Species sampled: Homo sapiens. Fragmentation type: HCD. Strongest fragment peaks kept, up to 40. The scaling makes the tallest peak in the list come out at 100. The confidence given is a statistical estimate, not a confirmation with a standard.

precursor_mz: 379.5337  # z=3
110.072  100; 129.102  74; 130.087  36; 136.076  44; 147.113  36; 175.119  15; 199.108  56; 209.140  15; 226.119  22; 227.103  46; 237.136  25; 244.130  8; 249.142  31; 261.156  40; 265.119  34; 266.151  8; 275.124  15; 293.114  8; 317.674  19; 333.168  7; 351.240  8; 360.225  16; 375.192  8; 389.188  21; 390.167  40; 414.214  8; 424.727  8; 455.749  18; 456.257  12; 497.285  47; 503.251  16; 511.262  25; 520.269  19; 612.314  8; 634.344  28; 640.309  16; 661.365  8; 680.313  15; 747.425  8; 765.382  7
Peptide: PEYLHHVNK
Assignment confidence: 99%
Alternatives: -
Modified residues: none | Elemental formula: C52H77N15O14 | Precursor mass error: +1.6 ppm | Matched intensity: 85% | Backbone bonds with an ion: 8 of 8 | Protein's organism: Homo sapiens | Observed mass: 1135.579 Da | Stretches of unproven order: none
Matched peaks:
* 147.113 = y(1)
* 261.156 = y(2)
* 360.225 = y(3)
* 497.285 = y(4)
* 634.344 = y(5)
* 317.674 = y(5)++
* 747.425 = y(6)
* 455.749 = y(7)++
* 520.269 = y(8)++
* 227.103 = b(2)
* 390.167 = b(3)
* 503.251 = b(4)
* 640.309 = b(5)
* 389.188 = b(6)++
* 129.102 = y(1)-H2O
* 130.087 = y(1)-NH3
* 244.130 = y(2)-NH3
* 511.262 = y(8)-H2O++
* 199.108 = a(2)
* 612.314 = a(5)
* 209.140 = internal HV-CO
* 237.136 = internal HV
* 265.119 = internal EY-CO
* 275.124 = internal HH
* 293.114 = internal EY
* 414.214 = internal YLH
* 110.072 = imm. H
* 136.076 = imm. Y